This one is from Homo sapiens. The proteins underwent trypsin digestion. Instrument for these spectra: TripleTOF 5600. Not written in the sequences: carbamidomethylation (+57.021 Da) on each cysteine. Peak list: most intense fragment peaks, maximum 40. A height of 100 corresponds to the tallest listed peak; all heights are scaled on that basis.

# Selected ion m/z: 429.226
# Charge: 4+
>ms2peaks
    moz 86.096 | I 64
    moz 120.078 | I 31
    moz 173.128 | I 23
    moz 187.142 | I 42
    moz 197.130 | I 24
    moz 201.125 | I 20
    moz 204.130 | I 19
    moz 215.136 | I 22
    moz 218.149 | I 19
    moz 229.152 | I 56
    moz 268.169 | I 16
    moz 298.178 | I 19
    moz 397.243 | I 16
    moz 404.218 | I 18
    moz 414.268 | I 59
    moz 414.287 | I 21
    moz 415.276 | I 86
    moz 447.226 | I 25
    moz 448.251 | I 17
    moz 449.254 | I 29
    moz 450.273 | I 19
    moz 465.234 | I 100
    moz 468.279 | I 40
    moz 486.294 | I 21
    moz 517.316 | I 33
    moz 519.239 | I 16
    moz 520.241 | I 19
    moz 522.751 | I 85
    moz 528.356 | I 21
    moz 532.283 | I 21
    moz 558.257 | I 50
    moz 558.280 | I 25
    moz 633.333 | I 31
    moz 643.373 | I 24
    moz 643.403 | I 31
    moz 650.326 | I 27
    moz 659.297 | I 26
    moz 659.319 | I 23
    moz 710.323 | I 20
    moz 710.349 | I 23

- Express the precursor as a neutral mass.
  With 1.00728 as the proton mass, (m/z − 1.00728) × 4 = 1712.875 Da.

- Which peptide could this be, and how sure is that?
  - TITVALADGGRPDNTGR (prob. 0.99)

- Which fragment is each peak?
  m/z 86.096: imm L/I
m/z 173.128: int TV-CO
m/z 187.142: a2
m/z 197.130: b2-H2O
m/z 201.125: int TV
m/z 215.136: b2
m/z 298.178: b3-H2O
m/z 397.243: b4-H2O
m/z 447.226: y4
m/z 465.234: y9++
m/z 468.279: b5-H2O
m/z 486.294: b5
m/z 522.751: y10++
m/z 558.257: y11++
m/z 650.326: y13++
m/z 659.319: y6

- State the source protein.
  Alanine--tRNA ligase, cytoplasmic (AARS1, P49588), residues 304 to 320.

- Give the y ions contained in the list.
  y4, y6, y9, y10, y11 and y13.

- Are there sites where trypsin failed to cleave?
  None present.

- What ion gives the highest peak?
  mz=465.234; ion=y9++; description=the last 9 residues (GGRPDNTGR), charge 2+